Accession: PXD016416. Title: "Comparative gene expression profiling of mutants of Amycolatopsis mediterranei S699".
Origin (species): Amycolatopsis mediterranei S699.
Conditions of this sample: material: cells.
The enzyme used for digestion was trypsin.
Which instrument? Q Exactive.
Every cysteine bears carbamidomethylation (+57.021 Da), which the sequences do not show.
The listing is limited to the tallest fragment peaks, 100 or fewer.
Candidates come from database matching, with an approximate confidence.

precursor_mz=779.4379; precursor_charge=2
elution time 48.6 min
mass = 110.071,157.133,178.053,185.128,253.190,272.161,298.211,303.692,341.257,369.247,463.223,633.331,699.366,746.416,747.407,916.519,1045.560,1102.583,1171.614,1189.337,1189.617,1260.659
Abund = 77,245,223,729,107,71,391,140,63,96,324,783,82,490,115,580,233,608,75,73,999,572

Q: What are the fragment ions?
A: 463.223 [y5], 633.331 [y7], 746.416 [y8], 916.519 [y10], 1045.560 [y11], 1102.583 [y12], 1189.617 [y13], 1260.659 [y14], 185.128 [b2], 298.211 [b3], 369.247 [b4], 699.366 [b8], 1171.614 [y13-H2O], 157.133 [a2], 341.257 [a4], 272.161 [int(LAS)]

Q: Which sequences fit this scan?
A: LALASGEGLLGLSGSGR (confidence 99%)

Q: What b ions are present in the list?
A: b2, b3, b4 and b8.

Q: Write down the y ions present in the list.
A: y5, y7, y8, y10, y11, y12, y13 and y14.